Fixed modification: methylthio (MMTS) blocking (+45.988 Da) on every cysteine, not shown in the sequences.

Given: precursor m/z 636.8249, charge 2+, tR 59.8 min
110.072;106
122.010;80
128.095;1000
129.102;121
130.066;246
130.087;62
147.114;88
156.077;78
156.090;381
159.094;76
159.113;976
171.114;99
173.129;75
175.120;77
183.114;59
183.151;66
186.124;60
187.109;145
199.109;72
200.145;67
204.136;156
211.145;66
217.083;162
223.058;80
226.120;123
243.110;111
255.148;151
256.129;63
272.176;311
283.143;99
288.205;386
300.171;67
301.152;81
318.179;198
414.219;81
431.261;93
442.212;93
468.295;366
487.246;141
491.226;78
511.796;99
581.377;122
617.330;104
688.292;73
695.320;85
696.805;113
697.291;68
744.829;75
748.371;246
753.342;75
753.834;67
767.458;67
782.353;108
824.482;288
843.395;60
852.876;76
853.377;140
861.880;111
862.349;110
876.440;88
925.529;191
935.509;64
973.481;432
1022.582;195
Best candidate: WLPQMDVDIR
Conf.: confident, 99%
Could also be: none
Molecular formula: C57H89N15O16S | Calculated monoisotopic mass: 1271.6332 Da | Explained intensity: 20% | Cleavages seen: 6 of 9 | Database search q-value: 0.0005 | Source protein: Vacuolar transporter chaperone complex subunit 4 (VTC4, P47075) | Protein's organism: Saccharomyces cerevisiae | Measured neutral mass: 1271.635 Da | Order not shown by the fragments: W1-L2, D6-D8
Fragment matches: Imm-W (159.09) | y1 (175.12) | a2 (272.18) | y2 (288.21) | b2 (300.17) | y8++ (487.25) | y5 (617.33) | y6 (748.37) | b6-H2O (753.34) | y7 (876.44) | y8 (973.48)

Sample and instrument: Organism of origin: Saccharomyces cerevisiae. Sample conditions: material: mitochondria; method: Orbitrap Exploris 480, DDA positive mode. The protease here was trypsin.